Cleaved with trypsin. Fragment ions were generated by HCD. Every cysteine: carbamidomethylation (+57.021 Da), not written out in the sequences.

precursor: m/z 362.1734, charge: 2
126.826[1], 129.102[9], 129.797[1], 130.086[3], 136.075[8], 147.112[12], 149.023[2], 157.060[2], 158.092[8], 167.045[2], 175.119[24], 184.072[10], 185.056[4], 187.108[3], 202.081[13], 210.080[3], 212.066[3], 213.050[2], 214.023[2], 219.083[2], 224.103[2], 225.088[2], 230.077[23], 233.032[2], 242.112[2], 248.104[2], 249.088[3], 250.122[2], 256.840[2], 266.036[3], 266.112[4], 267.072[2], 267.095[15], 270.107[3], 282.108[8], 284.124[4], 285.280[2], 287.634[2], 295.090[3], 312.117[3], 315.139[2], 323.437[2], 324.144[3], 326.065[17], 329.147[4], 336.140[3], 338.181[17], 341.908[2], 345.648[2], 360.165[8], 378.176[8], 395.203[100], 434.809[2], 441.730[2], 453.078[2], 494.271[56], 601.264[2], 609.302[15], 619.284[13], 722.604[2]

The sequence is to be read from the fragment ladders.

The precursor ion (m/z 362.1734, charge 2+) has a neutral mass of 722.332 Da.

In the y series, reading runs from the C-terminus and begins at water plus a proton (19.018):
y1 175.119: +156.101 = R
y2 338.181: +163.062 = Y
y3 395.203: +57.022 = G
y4 494.271: +99.068 = V
y5 609.302: +115.031 = D
Last y -> MH+ (whole peptide): 114.04 = N

b-ion series, N-terminus onward, starting at 1.007 (a proton):
b2 230.077: +229.070 = a gap that fits D + N (order open)
b3 329.147: +99.070 = V
From the last b ion up to MH+ less water: 376.18 = unidentified residues

matched_peptide = NDVGYR; calculated_mass = 722.335 Da.

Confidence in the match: near certain, 99%
Annotation: y1 at 175.119; y2 at 338.181; y3 at 395.203; y4 at 494.271; y5 at 609.302; b2 at 230.077; b3 at 329.147; y1-NH3 at 158.092; y3-NH3 at 378.176; b2-H2O at 212.066; b2-NH3 at 213.050; b3-NH3 at 312.117; a2 at 202.081; Imm-Y at 136.075